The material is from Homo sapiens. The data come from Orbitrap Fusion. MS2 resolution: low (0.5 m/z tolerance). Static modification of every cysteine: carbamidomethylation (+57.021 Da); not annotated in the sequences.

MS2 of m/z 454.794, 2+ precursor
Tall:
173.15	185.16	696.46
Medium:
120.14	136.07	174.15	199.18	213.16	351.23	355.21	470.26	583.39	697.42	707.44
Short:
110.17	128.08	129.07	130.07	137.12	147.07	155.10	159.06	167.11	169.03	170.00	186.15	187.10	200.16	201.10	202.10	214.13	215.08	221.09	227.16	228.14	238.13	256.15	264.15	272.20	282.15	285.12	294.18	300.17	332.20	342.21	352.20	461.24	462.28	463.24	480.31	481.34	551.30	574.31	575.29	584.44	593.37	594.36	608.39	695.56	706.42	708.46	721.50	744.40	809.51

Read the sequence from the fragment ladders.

The precursor, m/z 454.794 with charge state 2+, has neutral mass 907.573 Da.

From the C-terminus, the y series, with water plus one proton (19.018) as its origin:
y(n) 256.15: +237.13 = a gap, not read here
y(n) 355.21: +99.06 = V
y(n) 470.26: +115.05 = D
y(n) 583.39: +113.13 = L/I
y(n) 696.46: +113.07 = L/I
y(n) 809.51: +113.05 = L/I
Beyond the last y ion, up to the whole peptide (MH+): 99.07 = V

Together the steps give VLLLDV(237.13 Da), with each open stretch written as its mass. I and L are not distinguished.

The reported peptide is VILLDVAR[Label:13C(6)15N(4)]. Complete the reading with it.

237.13 = AR[Label:13C(6)15N(4)] (calculated 237.146)
The whole peptide comes to 907.573 Da, against 907.573 measured.

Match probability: 99%
Labelled peaks: {"167.11": "y1-H2O", "185.16": "y1 or a2", "213.16": "b2", "238.13": "y2-H2O", "256.15": "y2", "355.21": "y3", "470.26": "y4", "583.39": "y5", "584.44": "y5 isotope", "696.46": "y6", "697.42": "y6 isotope", "706.42": "b7-H2O", "809.51": "y7"}